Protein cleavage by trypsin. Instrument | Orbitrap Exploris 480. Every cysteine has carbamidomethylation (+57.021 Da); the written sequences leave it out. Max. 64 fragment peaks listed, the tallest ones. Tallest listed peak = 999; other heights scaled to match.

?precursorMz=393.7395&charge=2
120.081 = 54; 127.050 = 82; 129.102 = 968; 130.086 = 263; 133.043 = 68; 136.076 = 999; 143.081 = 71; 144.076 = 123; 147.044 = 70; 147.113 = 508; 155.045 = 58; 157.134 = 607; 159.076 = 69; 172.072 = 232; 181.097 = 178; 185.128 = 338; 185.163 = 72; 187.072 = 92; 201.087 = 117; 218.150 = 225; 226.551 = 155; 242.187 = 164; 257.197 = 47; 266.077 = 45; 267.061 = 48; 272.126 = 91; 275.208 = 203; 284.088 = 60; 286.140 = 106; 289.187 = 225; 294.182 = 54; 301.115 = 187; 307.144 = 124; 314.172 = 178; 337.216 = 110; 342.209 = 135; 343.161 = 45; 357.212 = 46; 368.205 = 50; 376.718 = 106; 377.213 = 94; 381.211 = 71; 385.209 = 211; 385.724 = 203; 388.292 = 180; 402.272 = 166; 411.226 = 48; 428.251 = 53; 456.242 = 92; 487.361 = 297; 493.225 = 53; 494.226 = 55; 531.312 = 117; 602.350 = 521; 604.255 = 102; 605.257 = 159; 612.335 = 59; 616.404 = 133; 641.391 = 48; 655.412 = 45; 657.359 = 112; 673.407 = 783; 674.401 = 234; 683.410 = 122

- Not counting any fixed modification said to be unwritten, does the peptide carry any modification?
  No, none to report.

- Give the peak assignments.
  147.113 (y1 +K) | 218.150 (y2 +A) | 289.187 (y3 +A) | 402.272 (y4 +L) | 531.312 (y5 +E) | 602.350 (y6 +A) | 185.128 (b2 +LA) | 385.209 (b4 +AE) | 129.102 (y1-18) | 130.086 (y1-17) | 157.134 (a2) | 357.212 (a4) | 272.126 (internal AAE) | 314.172 (internal AEL)

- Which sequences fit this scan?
  LAAELAAK
P(correct): 0.99

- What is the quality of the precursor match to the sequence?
  That is an error of -0.3 ppm, since the calculated m/z is 393.7396.

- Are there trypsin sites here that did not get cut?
  No.

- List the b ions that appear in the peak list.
  b2 and b4.

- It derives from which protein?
  Large-conductance mechanosensitive channel (Ferpe_1678, H9UDZ3), residues 102 to 109.